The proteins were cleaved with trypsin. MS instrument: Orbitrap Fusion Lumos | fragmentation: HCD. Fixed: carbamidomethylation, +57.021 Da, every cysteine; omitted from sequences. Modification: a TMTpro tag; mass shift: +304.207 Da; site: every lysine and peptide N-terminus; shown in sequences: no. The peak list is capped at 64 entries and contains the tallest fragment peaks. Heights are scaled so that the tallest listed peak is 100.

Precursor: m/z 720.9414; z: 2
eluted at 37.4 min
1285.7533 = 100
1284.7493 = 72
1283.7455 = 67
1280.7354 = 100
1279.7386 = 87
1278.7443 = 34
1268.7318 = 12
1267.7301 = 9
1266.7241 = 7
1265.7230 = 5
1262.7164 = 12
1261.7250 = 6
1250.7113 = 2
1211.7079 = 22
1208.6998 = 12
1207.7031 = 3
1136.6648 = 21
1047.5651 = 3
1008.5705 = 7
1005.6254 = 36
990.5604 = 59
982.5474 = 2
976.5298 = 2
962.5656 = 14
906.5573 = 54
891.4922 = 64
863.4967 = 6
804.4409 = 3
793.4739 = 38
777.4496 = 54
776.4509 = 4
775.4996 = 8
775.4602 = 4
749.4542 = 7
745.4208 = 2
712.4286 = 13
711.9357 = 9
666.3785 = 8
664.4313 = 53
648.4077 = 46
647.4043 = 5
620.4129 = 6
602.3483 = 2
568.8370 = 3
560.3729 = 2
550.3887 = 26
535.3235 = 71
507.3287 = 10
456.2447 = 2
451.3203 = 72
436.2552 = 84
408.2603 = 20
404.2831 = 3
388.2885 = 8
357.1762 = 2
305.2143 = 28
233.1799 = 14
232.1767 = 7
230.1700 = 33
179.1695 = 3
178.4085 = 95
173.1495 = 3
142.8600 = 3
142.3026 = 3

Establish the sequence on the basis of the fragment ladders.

Given a precursor m/z of 720.9414 and a charge of 2+, the neutral mass equals 1439.868 Da.

In the y series, reading runs from the C-terminus and begins at water plus a proton (19.018):
y1 451.3203: +432.3025 = K(+304.21)
y2 550.3887: +99.0684 = V
y3 664.4313: +114.0426 = N
y4 793.4739: +129.0426 = E
y5 906.5573: +113.0834 = L/I
y6 1005.6254: +99.0681 = V
Whole peptide (MH+) minus the last y ion: 435.25 = M with the terminal +304.21

b ladder, starting at 1.007 for a proton, read from the N-terminus:
b1 436.2552: +435.2479 = M with the terminal +304.21
b2 535.3235: +99.0683 = V
b3 648.4077: +113.0842 = L/I
b4 777.4496: +129.0419 = E
b5 891.4922: +114.0426 = N
b6 990.5604: +99.0682 = V
Gap between the last b ion and the whole peptide (MH+, less water): 432.30 = K(+304.21)

Spectrum assigned to MVLENVK (calc. 1439.867 Da). The mass differences alone cannot distinguish L from I.

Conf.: almost certain
Fragment assignments: 451.3203 y1, 550.3887 y2, 664.4313 y3, 793.4739 y4, 906.5573 y5, 1005.6254 y6, 436.2552 b1, 535.3235 b2, 648.4077 b3, 777.4496 b4, 891.4922 b5, 990.5604 b6, 647.4043 y3-17, 775.4602 y4-18, 776.4509 y4-17, 408.2603 a1, 507.3287 a2, 620.4129 a3, 749.4542 a4, 863.4967 a5, 962.5656 a6, 711.9357 prec-18^2+, 712.4286 prec-17^2+, 357.1762 internal LEN, 456.2447 internal VLEN, 305.2143 whole tag